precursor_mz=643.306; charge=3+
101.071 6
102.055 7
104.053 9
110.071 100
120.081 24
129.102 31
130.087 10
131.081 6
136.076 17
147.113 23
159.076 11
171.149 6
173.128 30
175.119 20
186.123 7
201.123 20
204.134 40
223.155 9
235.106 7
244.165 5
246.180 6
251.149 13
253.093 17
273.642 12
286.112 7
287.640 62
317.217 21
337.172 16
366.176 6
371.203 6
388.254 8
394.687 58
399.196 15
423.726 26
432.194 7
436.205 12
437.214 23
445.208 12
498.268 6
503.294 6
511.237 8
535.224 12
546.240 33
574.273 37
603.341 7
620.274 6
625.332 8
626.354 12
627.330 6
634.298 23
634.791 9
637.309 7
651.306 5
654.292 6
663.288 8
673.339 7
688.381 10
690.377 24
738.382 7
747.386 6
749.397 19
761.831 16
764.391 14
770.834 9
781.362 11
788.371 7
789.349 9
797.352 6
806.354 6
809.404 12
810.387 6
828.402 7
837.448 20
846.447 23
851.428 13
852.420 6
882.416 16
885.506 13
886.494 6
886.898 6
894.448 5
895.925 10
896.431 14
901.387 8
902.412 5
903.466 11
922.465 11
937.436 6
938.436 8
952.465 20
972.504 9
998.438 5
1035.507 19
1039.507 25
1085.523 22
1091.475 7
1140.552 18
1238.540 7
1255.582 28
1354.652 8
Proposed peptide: HDLAHVDTSDFSNTALGK
Probability correct: 99%
Modified residues: none | Calculated monoisotopic mass: 1926.9072 Da | Share of listed intensity explained: 56% | Bond coverage: 16 of 17 | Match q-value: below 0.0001 | Neutral mass: 1926.896 Da | Stretches of unproven order: N13-T14
Peak assignments:
147.113 y1
204.134 y2
317.217 y3
388.254 y4
603.341 y6
690.377 y7
837.448 y8
952.465 y9
1039.507 y10
1140.552 y11
1255.582 y12
1354.652 y13
895.925 y17++
253.093 b2
366.176 b3
437.214 b4
574.273 b5
287.640 b5++
673.339 b6
337.172 b6++
788.371 b7
394.687 b7++
445.208 b8++
1091.475 b10
546.240 b10++
1238.540 b11
663.288 b12++
770.834 b14++
806.354 b15++
129.102 y1-H2O
130.087 y1-NH3
186.123 y2-H2O
436.205 b8-H2O++
654.292 b12-H2O++
761.831 b14-H2O++
797.352 b15-H2O++
637.309 prec-H2O+++
235.106 int FS
110.071 imm(H)
120.081 imm(F)
896.431 y17++ isotope

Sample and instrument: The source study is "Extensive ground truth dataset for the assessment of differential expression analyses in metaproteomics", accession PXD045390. Digest: trypsin. Fragmentation was carried out by HCD, with Orbitrap Exploris 480 as the instrument.